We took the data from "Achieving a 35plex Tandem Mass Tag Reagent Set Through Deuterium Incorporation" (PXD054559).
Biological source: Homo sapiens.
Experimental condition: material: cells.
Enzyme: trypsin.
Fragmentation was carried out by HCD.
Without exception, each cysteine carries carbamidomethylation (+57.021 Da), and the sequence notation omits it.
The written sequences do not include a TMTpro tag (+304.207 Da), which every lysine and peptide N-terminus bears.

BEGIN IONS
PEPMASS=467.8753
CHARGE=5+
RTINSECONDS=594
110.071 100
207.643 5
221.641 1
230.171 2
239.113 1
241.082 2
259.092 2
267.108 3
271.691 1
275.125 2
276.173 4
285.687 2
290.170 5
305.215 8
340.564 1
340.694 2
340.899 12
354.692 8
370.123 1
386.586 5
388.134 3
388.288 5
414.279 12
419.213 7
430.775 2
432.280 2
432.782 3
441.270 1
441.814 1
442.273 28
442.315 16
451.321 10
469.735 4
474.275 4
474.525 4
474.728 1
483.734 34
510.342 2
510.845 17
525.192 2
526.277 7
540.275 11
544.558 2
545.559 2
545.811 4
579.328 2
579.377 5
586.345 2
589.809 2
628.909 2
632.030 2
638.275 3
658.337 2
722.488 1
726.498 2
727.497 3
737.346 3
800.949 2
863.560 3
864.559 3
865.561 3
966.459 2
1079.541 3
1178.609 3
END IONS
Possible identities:
* HHEEEIVHHKK, confident, 99%
PTMs: only the fixed ones; Elemental formula: C86[13C]21H170N24[15N]6O27; Theoretical neutral mass: 2334.3378 Da; Explained intensity: 79%; Protein match: ATPase inhibitor, mitochondrial (ATP5IF1, Q9UII2); Protein's organism: Homo sapiens; Measured neutral mass: 2334.340 Da; Order not shown by the fragments: none
Explained peaks:
- y1 +K, 451.321
- y2^2+ +K, 442.315
- y3^2+ +H, 510.845
- y3^3+, 340.899
- y4^2+ +H, 579.377
- y4^3+, 386.586
- y5^2+ +V, 628.909
- y9^3+, 586.345
- y10^3+ +H, 632.030
- b1 +H, 442.273
- b1^2+, 221.641
- b2 +H, 579.328
- b2^2+, 290.170
- b3^2+ +E, 354.692
- b4^2+ +E, 419.213
- b5 +E, 966.459
- b5^2+, 483.734
- b6 +I, 1079.541
- b6^2+, 540.275
- b7 +V, 1178.609
- b7^2+, 589.809
- b8^2+ +H, 658.337
- b5-H2O^2+, 474.728
- a1, 414.279
- int. HE-CO, 239.113
- int. EE-H2O, 241.082
- int. EE, 259.092
- int. HE, 267.108
- int. HH, 275.125
- int. EEE-H2O, 370.123
- int. EEE, 388.134
- int. HEEE, 525.192
- Imm-H, 110.071
- cleaved tag, 305.215